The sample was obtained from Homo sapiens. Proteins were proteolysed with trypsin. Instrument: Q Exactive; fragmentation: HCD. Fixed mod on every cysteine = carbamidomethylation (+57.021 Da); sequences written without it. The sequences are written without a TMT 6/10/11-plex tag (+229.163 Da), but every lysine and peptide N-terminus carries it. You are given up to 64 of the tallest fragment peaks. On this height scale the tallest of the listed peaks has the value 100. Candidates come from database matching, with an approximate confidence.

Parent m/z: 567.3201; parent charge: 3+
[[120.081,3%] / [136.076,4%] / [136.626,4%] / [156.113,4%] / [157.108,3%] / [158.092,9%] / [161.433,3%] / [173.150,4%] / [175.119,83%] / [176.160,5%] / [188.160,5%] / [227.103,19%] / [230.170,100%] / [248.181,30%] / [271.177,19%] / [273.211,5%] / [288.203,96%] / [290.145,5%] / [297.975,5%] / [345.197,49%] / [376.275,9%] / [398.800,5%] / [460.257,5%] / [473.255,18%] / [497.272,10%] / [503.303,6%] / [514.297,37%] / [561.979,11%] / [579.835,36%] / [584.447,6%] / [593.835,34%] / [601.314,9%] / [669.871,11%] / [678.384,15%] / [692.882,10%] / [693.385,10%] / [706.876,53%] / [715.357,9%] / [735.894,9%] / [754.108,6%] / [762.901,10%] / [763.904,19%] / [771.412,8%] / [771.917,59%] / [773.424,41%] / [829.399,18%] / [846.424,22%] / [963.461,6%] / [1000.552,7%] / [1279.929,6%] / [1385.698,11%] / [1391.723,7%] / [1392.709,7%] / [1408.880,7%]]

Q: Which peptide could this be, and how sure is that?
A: DQQNNKPEIR (99%)

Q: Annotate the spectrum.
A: y1 +R = 175.119, y2 +I = 288.203, y4 +PE = 514.297, y9++ = 678.384, b1 +D = 345.197, b2 +Q = 473.255, b3 +Q = 601.314, b4 +N = 715.357, b5 +N = 829.399, b6++ +K = 593.835, b8++ +PE = 706.876, y1-H2O = 157.108, y1-NH3 = 158.092, y2-NH3 = 271.177, y4-NH3 = 497.272, y9-NH3++ = 669.871, int PE = 227.103, intact tag = 230.170

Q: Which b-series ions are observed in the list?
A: b1, b2, b3, b4, b5, b6 and b8.